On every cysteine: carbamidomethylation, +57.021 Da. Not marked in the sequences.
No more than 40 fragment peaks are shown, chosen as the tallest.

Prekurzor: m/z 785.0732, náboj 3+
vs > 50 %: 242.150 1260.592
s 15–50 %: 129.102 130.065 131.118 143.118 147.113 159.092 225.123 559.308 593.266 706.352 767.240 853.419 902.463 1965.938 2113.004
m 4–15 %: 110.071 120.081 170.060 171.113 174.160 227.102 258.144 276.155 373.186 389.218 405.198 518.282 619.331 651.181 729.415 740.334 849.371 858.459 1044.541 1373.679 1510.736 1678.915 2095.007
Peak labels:
| m/z | ion |
|---|---|
| 559.308 | y5+ |
| 129.102 | y1-H2O+ |
| 159.092 | imm(W) |
| 147.113 | y1+ |
| 143.118 | a2+ |
| 729.415 | y7+ |
| 1044.541 | y9+ |
| 858.459 | y8+ |
| 258.144 | a3+ |
| 171.113 | b2+ |
| 1678.915 | y15+ |
Sequences that fit:
  AVDPEYPKPVNVWEGIPDSIK, good
Theoretical neutral mass: 2352.2002 Da; Precursor mass error: -1.0 ppm; Explained intensity: 21%; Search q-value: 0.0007; Precursor neutral mass: 2352.198 Da; Stretches of unproven order: A1-V2, D3-Y6, P7-V12, G15-I16, P17-I20

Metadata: The sample was taken from Xenopus laevis. Conditions of this sample: material: calvaria bone (frontoparietal); time: stage NF60 (metamorphic tadpole). Digestion of the proteins employed trypsin. Tandem mass spectra were obtained on Q Exactive HF-X. Fragment peaks have been charge-reduced to 1+ wherever their charge could be determined.